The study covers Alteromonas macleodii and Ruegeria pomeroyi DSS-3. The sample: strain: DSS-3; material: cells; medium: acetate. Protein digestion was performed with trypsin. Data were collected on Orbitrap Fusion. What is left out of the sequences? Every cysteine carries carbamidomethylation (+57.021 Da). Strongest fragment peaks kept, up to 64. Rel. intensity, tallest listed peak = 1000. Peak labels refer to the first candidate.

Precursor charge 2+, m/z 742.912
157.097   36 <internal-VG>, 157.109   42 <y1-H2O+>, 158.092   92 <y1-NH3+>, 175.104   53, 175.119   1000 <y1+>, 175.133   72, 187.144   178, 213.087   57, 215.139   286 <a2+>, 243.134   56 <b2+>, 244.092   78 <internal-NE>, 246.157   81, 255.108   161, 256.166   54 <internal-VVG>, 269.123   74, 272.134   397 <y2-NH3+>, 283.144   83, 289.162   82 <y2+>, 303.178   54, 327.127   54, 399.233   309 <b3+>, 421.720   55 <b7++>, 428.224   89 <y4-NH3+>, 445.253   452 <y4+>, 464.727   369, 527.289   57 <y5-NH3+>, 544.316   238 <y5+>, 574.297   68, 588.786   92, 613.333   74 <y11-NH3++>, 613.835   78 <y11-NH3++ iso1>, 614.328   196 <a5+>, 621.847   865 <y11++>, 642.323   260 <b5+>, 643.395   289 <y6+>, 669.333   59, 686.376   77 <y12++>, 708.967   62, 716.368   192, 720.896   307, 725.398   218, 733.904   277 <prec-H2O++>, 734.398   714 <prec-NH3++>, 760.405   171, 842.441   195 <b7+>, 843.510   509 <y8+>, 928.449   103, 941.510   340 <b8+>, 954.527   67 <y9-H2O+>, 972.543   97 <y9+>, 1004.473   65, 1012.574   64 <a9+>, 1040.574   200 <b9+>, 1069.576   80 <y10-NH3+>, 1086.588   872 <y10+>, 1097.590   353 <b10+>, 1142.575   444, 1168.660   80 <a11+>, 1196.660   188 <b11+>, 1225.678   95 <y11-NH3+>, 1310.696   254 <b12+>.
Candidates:
1. IERNETVVVGVNR, probability 99%
Mods: none | Theoretical neutral mass: 1483.8107 Da | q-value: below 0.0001 | Protein match: Methylmalonyl-CoA mutase (SPO0368, Q5LXF8) | Taxon: Ruegeria pomeroyi | Neutral mass: 1483.809 Da